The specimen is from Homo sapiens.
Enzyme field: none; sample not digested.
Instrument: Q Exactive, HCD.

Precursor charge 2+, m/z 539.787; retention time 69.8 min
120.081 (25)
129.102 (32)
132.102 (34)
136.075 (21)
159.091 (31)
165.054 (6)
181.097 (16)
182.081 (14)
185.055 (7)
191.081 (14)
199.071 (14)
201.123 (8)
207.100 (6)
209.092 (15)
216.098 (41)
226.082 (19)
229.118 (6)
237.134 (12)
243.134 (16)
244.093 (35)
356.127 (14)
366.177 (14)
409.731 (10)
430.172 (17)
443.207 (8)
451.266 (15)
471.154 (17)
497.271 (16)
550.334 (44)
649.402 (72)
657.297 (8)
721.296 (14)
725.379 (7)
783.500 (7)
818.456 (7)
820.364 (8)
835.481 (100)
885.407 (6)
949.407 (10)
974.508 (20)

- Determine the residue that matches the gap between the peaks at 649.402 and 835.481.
  With a residue mass of 186.079, tryptophan (W) matches the gap of 186.079.

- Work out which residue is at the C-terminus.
  It is tyrosine (Y).

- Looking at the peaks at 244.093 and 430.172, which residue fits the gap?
  Gap of 186.079 observed, consistent with residue mass 186.079 for tryptophan (W).

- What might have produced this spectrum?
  {"NEWVVRLY": 0.99}

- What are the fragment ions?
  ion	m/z
immonium Y	136.08
immonium W	159.09
y1	182.08
a2	216.10
b2-H2O	226.08
b2	244.09
y6-NH3 2+	409.73
b3	430.17
y3	451.27
y4	550.33
y5	649.40
y6-NH3	818.46
y6	835.48

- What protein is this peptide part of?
  Serine/threonine-protein kinase LATS1 (LATS1, O95835), residues 762 to 769.

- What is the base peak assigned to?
  The ion y6 accounts for m/z 835.481: the last 6 residues (WVVRLY), charge 1+.